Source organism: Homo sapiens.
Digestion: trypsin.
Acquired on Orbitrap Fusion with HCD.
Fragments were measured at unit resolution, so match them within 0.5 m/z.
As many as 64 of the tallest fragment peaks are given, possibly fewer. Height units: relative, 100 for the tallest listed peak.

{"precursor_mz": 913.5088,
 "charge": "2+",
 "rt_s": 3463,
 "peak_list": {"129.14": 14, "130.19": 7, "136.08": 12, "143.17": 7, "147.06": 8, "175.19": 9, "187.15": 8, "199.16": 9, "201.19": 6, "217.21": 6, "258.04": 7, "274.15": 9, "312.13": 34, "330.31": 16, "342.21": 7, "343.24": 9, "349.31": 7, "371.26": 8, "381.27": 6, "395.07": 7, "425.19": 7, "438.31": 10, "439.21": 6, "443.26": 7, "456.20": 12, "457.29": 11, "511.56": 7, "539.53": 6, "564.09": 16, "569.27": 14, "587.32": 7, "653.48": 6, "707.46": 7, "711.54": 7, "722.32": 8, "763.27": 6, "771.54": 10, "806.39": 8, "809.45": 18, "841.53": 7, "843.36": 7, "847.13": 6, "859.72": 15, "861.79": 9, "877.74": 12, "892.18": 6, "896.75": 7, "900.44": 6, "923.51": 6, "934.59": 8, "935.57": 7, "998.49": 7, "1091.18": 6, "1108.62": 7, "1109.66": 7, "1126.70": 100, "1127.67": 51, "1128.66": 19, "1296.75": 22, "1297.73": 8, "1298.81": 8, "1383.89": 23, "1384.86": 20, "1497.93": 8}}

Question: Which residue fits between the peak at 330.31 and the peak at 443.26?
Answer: A residue mass of 113.08, that of leucine or isoleucine (L/I), matches the observed gap of 112.95.

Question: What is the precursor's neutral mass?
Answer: (m/z − 1.00728) × 2 = 1825.003 Da.

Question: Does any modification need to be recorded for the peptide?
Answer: The answer is no.

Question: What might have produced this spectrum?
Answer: ESLLSGIPEEQRLNLK
How sure: 99%
Not ruled out: none

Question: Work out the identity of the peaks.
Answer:
y1-H2O: 129.14
y1: 147.06
b2-H2O: 199.16
b2: 217.21
b3-H2O: 312.13
b3: 330.31
b4-H2O: 425.19
b4: 443.26
y9^2: 564.09
b6-H2O: 569.27
b6: 587.32
y6: 771.54
y9-H2O: 1108.62
y9-NH3: 1109.66
y9: 1126.70
y9 13C: 1127.67
y11: 1296.75
y11 13C: 1297.73
y12: 1383.89
y12 13C: 1384.86

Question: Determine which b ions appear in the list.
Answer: b2, b3, b4 and b6.